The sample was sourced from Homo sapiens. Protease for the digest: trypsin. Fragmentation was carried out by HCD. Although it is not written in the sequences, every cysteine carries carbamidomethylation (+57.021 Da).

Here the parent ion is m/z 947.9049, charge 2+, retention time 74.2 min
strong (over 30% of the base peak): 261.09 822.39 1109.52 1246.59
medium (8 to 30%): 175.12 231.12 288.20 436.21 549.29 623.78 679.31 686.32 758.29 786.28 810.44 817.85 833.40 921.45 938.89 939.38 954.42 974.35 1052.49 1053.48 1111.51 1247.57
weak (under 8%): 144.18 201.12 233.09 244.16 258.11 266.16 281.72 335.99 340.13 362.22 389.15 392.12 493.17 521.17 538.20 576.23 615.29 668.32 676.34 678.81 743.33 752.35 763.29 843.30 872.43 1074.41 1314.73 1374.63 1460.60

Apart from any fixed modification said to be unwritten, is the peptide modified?
Modifications to report: none.

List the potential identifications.
MEMEQHGMVGSEISSSR
Est. probability: 0.99

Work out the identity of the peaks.
y(1) (175.12), IS internal (201.12), a(2) (233.09), EQ internal (258.11), b(2) (261.09), MEQ internal (389.15), b(3) (392.12), y(4) (436.21), b(4) (521.17), y(5) (549.29), y(12)-NH3++ (615.29), y(12)++ (623.78), y(13)-H2O++ (678.81), y(13)-NH3++ (679.31), y(14)-H2O++ (743.33), y(14)++ (752.35), a(6) (758.29), b(6) (786.28), y(15)++ (817.85), y(8) (822.39), b(7) (843.30), y(9) (921.45), parent-H2O++ (938.89), parent-NH3++ (939.38), b(8) (974.35), y(10) (1052.49), y(11) (1109.52), y(12) (1246.59), y(13) (1374.63)

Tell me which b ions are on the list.
b2, b3, b4, b6, b7 and b8.

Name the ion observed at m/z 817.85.
For m/z 817.85, the assignment is y(15)++: the last 15 residues (MEQHGMVGSEISSSR), charge 2+.

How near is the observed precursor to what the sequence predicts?
The m/z calculates to 947.9082, so the error is -3.5 ppm.

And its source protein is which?
Histone-lysine N-methyltransferase 2C (KMT2C, Q8NEZ4), residues 3429 to 3445.